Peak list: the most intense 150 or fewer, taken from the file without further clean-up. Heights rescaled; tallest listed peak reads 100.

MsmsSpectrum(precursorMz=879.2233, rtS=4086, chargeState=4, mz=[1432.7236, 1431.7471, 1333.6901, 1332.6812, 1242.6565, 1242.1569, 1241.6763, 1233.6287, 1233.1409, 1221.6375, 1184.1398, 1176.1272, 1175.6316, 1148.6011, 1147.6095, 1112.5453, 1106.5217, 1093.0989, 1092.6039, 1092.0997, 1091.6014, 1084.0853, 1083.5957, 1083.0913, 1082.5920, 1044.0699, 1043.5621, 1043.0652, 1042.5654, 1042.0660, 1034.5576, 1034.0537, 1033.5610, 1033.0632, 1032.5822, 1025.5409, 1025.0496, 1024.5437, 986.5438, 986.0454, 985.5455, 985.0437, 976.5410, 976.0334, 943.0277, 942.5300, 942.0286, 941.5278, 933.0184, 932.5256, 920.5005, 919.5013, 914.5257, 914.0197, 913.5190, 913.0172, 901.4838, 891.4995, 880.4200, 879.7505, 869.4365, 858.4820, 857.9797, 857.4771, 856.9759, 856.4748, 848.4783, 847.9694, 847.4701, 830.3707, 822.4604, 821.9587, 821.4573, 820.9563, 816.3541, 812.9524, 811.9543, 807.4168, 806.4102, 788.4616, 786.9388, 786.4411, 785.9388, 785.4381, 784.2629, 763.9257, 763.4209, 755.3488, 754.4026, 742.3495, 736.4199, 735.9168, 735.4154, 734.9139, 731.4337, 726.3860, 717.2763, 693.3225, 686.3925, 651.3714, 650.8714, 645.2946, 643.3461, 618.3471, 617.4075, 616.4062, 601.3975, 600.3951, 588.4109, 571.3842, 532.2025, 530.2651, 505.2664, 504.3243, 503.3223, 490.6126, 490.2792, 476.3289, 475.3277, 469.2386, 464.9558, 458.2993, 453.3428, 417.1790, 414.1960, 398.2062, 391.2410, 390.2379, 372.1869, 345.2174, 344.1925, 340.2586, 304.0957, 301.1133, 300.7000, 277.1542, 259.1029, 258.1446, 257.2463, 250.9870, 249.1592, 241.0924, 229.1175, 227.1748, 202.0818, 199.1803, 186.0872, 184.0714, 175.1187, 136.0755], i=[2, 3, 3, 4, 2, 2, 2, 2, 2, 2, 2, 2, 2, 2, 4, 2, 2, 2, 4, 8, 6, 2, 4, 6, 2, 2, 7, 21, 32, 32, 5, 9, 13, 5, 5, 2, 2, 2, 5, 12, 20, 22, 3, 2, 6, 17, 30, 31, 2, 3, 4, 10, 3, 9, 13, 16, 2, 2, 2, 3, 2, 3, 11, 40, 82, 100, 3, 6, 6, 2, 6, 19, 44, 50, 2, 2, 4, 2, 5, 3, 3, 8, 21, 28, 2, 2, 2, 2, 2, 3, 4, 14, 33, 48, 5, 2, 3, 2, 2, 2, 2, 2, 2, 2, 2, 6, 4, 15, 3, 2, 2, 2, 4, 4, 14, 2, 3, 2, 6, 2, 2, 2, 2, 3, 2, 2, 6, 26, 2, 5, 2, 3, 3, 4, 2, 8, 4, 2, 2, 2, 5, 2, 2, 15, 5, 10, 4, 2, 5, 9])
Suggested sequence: LLYLLDGMLDGQVNSGIAATPASAAAATLDVAVRR - 99%
Modified residues: none
Mass error: -0.6 ppm
Protein's organism: Homo sapiens
Neutral mass: 3512.864 Da
Ions assigned: y18++ = 856.47; y18++ isotope = 856.98; y17++ = 820.96; y15++ = 734.91; y17++ isotope = 821.46; y18++ 2nd isotope = 857.48; y15++ isotope = 735.42; y22++ = 1042.07; y22++ isotope = 1042.57; y20++ = 941.53; y20++ isotope = 942.03; y16++ = 785.44; b3 = 390.24; y21++ = 985.04; y22++ 2nd isotope = 1043.07; y16++ isotope = 785.94; y21++ isotope = 985.55; y17++ 2nd isotope = 821.96; y20++ 2nd isotope = 942.53; y19++ = 913.02; y5 = 600.40; b2 = 227.17; y15++ 2nd isotope = 735.92; b4 = 503.32; y19++ isotope = 913.52; y22-NH3++ = 1033.56; y21++ 2nd isotope = 986.05; y18++ 3rd isotope = 857.98; b8 = 919.50; a2 = 199.18; y22-NH3++ isotope = 1034.05; immonium Y = 136.08; y19++ 2nd isotope = 914.02; y16++ 2nd isotope = 786.44; y23++ isotope = 1092.10; internal LY = 277.15; y22++ 3rd isotope = 1043.56; y17++ 3rd isotope = 822.46; a4 = 475.33; y23++ = 1091.60; y18-H2O++ = 847.47; b5 = 616.41; b3 isotope = 391.24; y20++ 3rd isotope = 943.03; y18-H2O++ isotope = 847.97; y23-NH3++ = 1083.09; y22-H2O++ = 1033.06; y21++ 3rd isotope = 986.54; internal NS = 202.08; b6 = 731.43; y22-NH3++ 2nd isotope = 1034.56; y1 = 175.12; internal LY-CO = 249.16; b9 = 1032.58; b8 isotope = 920.50; b4 isotope = 504.32; internal DGQ = 301.11; y23++ 2nd isotope = 1092.60; y17-H2O++ = 811.95; b10 = 1147.61; b12 = 1332.68; y5 isotope = 601.40; y15++ 3rd isotope = 736.42; internal YLLD = 505.27; internal NSG = 259.10; internal GQ = 186.09; y23-NH3++ isotope = 1083.60; internal DGM = 304.10; internal LDGM = 417.18; y21-H2O++ isotope = 976.54; y15+++ = 490.28; b7 = 788.46; b12 isotope = 1333.69; y18-H2O++ 2nd isotope = 848.48; b13 = 1431.75; y20-H2O++ = 932.53; y16++ 3rd isotope = 786.94; a5 = 588.41; y19++ 3rd isotope = 914.53; y23++ 3rd isotope = 1093.10; y23-H2O++ = 1082.59; y13++ = 650.87; y14++ = 686.39; y13++ isotope = 651.37; internal NS-H2O = 184.07; y21-H2O++ = 976.03; internal NSGI = 372.19; y25++ = 1184.14; internal LDGQ = 414.20; y15+++ isotope = 490.61; internal LD = 229.12; internal PASAA = 398.21; a4 isotope = 476.33; a8 = 891.50; internal PASAAA = 469.24; y5++ = 300.70; b8-H2O = 901.48; y25-NH3++ = 1175.63; y26-NH3++ = 1233.14; internal NSG-H2O = 241.09; internal SGI = 258.14; y25-NH3++ isotope = 1176.13; b5 isotope = 617.41

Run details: Species sampled: Homo sapiens. The peptides come from proteins digested with trypsin. Fragmentation type: HCD.